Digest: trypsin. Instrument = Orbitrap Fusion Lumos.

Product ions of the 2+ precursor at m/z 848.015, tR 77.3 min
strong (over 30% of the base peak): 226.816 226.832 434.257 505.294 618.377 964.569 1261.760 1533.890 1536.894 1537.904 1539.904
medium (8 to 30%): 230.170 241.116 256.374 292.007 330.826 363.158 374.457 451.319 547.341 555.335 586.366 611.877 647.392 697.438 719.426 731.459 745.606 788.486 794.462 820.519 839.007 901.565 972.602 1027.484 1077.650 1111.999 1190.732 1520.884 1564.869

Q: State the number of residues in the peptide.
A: Residue count: 13.

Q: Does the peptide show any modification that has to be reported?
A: Reportable modification: yes; a TMTpro tag on the N-terminus.

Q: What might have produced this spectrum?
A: [+304.2071]-EALIGLAHIAVQR [0.99]

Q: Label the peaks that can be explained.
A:
586.37,y5
794.46,y7
964.57,y9
1077.65,y10
1190.73,y11
1261.76,y12
434.26,b1
505.29,b2
618.38,b3
731.46,b4
788.49,b5
901.57,b6
972.60,b7
555.34,b8++
611.88,b9++
647.39,b10++
839.01,precursor-H2O++

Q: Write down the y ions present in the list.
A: y5, y7, y9, y10, y11 and y12.

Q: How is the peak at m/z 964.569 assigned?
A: m/z 964.569 is identified as y9, representing the last 9 residues (GLAHIAVQR), charge 1+.

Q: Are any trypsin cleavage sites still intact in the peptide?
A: It has none.